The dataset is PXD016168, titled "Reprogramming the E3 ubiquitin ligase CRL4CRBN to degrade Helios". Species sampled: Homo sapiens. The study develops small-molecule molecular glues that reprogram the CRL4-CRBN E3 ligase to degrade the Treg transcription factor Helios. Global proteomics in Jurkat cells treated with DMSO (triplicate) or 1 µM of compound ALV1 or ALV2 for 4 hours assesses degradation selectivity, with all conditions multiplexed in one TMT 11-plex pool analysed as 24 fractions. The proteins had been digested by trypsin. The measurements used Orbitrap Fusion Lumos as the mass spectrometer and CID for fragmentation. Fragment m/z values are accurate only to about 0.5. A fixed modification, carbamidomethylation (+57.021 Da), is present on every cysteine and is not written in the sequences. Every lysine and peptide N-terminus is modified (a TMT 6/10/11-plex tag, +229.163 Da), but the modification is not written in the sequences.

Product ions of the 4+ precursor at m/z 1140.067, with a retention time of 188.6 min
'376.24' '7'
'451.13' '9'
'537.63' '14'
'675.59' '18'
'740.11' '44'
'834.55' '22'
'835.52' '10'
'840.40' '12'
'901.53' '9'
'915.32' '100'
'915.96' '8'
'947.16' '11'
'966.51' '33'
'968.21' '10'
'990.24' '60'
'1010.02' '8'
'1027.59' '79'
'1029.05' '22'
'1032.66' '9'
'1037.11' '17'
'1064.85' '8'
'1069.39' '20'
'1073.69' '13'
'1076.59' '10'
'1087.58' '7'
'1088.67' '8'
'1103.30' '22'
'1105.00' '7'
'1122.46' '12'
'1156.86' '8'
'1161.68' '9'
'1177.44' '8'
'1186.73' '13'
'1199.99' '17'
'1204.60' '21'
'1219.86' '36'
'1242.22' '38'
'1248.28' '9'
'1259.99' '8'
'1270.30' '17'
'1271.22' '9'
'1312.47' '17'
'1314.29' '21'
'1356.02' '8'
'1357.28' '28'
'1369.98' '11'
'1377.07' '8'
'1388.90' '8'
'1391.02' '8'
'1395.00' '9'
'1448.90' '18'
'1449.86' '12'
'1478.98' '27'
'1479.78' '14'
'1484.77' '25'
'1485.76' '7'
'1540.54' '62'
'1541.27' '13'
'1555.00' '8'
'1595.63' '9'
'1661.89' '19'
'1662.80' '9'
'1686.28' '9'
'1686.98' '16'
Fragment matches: 376.24 [y(1)], 834.55 [y(5)], 1076.59 [y(7)], 1661.89 [y(12)], 1010.02 [y(13)^2+], 1103.30 [y(14)^2+], 1312.47 [y(17)^2+], 1377.07 [y(18)^2+], 1540.54 [y(21)^2+], 1027.59 [y(21)^3+], 1686.28 [y(23)^2+], 1073.69 [b(7)], 537.63 [b(7)^2+], 1186.73 [b(8)], 675.59 [b(9)^2+], 1478.98 [b(10)], 740.11 [b(10)^2+], 968.21 [b(14)^2+], 1032.66 [b(15)^2+], 1177.44 [b(17)^2+], 1270.30 [b(18)^2+], 1448.90 [b(19)^2+], 966.51 [b(19)^3+], 1555.00 [b(21)^2+], 1037.11 [b(21)^3+], 1204.60 [b(25)^3+], 1242.22 [b(26)^3+], 1314.29 [b(28)^3+], 1357.28 [b(29)^3+], 1395.00 [b(30)^3+], 835.52 [y(5) isotope], 1479.78 [b(10) isotope], 1662.80 [y(12) isotope]
Candidate: RFEIINAIYEPTEEECEWKPDEEDEISEELK
Match probability: 0.99
Modified residues: only the fixed ones
Calculated mass: 4556.2401 Da
Explained intensity: 57%
Cleavages seen: 17 of 30
Protein match: Nucleosome assembly protein 1-like 1 (NAP1L1, P55209)
Order not fixed by the main ion series: R1-A7, P11-E13, C16-E17, P20-D21, E22-D24, S27-E28